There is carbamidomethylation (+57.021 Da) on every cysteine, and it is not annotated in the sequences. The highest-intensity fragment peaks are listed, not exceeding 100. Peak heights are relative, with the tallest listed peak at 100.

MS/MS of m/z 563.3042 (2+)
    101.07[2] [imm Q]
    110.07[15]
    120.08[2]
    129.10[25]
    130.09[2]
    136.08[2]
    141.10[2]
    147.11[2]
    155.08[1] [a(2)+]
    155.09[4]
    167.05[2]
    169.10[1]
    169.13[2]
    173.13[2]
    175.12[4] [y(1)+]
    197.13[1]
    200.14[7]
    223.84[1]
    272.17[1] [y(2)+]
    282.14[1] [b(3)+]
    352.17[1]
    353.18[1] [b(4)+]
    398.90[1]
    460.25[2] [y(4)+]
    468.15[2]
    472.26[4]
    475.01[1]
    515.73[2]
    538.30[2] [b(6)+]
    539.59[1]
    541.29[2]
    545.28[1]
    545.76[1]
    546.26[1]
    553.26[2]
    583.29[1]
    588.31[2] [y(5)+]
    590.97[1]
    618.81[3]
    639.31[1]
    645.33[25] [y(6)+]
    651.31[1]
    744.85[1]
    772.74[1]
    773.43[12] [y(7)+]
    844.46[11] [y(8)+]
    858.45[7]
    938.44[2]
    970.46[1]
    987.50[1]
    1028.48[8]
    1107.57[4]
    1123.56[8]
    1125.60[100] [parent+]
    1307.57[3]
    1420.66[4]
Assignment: (-17.03)-QAVAKGQSTPR (confident, 99%)
PTMs: cyclisation to pyroglutamate on the N-terminus; Molecular formula: C47H80N16O16; Monoisotopic mass: 1124.5938 Da; Error: +0.0 ppm; Intensity explained: 54%; Bond coverage: 7 of 10; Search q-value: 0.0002; Protein's organism: Homo sapiens; Residues the ladder does not order: Q1-V3, S8-T9

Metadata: This sample is of Homo sapiens origin. The protease here was trypsin. Note that the instrument was Q Exactive. Where isotope peaks gave a fragment's charge, it was converted to its singly charged m/z.